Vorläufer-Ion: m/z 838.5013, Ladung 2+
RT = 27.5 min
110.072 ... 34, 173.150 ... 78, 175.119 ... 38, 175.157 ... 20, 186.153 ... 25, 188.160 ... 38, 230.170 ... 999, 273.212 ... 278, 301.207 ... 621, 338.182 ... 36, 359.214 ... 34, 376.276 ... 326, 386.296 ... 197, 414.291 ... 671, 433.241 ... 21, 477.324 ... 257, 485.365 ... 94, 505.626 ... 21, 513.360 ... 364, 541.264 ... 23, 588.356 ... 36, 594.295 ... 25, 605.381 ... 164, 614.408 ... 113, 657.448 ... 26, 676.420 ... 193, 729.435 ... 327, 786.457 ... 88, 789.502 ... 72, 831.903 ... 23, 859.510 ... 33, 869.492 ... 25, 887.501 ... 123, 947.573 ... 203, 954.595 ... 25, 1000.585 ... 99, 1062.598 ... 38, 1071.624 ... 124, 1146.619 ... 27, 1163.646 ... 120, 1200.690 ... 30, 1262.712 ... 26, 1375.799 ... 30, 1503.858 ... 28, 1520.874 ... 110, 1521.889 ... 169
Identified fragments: 230.17 (intact tag), 414.29 (b2), 301.21 (b1), 513.36 (b3), 729.44 (b5), 376.28 (y1), 273.21 (a1), 477.32 (y2), 947.57 (y7), 386.30 (a2), 676.42 (y4), 605.38 (y3), 1071.62 (b9), 887.50 (b7), 1163.65 (y9), 614.41 (b4), 1000.59 (b8), 485.37 (a3), 786.46 (b6), 789.50 (y5), 1062.60 (y8), 588.36 (y3-17), 859.51 (a7), 1375.80 (y11), 1146.62 (y9-17), 1262.71 (y10), 869.49 (b7-18)
Candidate: [TMT6plex]-ALVTN[Deamidated]GTLAQTK[TMT6plex] (prob. 0.99)
Mods: a TMT 6/10/11-plex tag on the N-terminus, deamidation on N5 and a TMT 6/10/11-plex tag on K12
Elemental formula: C68[13C]8H132N16[15N]2O23
Mass error: -2.5 ppm
Matched intensity: 88%
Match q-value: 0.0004
Neutral mass: 1674.988 Da

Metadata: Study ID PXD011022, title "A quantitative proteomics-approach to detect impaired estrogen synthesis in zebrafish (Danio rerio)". Origin (species): Danio rerio. Sample conditions: material: testis; time: 21 days exposure. The peptides come from proteins digested with trypsin. Instrument | Q Exactive.